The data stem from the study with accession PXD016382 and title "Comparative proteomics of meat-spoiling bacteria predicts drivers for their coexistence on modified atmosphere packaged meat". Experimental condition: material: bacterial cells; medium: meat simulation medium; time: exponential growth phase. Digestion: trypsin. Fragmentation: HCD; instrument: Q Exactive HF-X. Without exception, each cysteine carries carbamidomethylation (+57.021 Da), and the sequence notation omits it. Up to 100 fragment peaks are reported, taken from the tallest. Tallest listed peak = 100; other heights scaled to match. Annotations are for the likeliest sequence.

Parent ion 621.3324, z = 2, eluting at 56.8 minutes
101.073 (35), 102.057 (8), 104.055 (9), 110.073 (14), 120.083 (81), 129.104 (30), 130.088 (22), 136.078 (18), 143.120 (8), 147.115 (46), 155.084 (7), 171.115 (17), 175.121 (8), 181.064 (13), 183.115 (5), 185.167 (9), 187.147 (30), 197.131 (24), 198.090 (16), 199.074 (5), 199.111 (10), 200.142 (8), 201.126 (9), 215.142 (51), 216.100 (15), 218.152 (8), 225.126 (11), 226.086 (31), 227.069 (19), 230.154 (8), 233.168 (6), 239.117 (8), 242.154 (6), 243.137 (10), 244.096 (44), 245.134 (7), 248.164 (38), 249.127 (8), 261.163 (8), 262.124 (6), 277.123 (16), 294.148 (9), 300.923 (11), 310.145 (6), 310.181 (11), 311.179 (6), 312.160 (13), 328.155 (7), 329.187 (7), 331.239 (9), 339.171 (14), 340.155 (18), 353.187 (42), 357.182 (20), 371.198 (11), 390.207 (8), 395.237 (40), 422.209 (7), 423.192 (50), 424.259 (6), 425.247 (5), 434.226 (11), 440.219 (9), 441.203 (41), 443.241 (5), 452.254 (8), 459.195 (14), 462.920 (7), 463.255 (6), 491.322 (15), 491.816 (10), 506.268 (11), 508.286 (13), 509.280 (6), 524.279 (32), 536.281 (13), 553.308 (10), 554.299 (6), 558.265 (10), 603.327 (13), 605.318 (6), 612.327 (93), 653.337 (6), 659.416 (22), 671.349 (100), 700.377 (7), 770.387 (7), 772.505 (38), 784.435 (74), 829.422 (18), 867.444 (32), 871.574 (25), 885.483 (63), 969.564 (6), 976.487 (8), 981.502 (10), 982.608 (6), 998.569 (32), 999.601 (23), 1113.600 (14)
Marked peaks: y1 +K 147.12; y2 +T 248.16; y3 +F 395.24; y4 +E 524.28; y5 +F 671.35; y6 +L 784.44; y7 +T 885.48; y7++ 443.24; y8 +L 998.57; y9 +D 1113.60; b2 +QD 244.10; b3 +L 357.18; y1-H2O 129.10; y1-NH3 130.09; y2-H2O 230.15; y4-H2O 506.27; y5-H2O 653.34; b2-H2O 226.09; b2-NH3 227.07; b3-H2O 339.17; b3-NH3 340.16; b4-H2O 440.22; b4-NH3 441.20; b5-H2O 553.31; b6-H2O 700.38; b7-H2O 829.42; b8-H2O 976.49; a1 101.07; a2 216.10; a3 329.19; precursor-H2O++ 612.33; LT-CO internal 187.15; LT-H2O internal 197.13; LT internal 215.14; LF-CO internal 233.17; FT internal 249.13; LF internal 261.16; FE internal 277.12; LFE internal 390.21; imm. E 102.06; imm. F 120.08
Peptide call: QDLTLFEFTK - 0.99
Formula: C58H88N12O18 | Monoisotopic mass: 1240.6340 Da | Matched intensity: 62% | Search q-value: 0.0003 | Measured neutral mass: 1240.650 Da
Likely interfering peptide: EIQVLNTLLAK, charge 2, m/z 621.39; its peaks: y2 218.15; b2 243.14; y3 331.24; b3 371.20; y6 659.42; y7 772.51; y8 871.57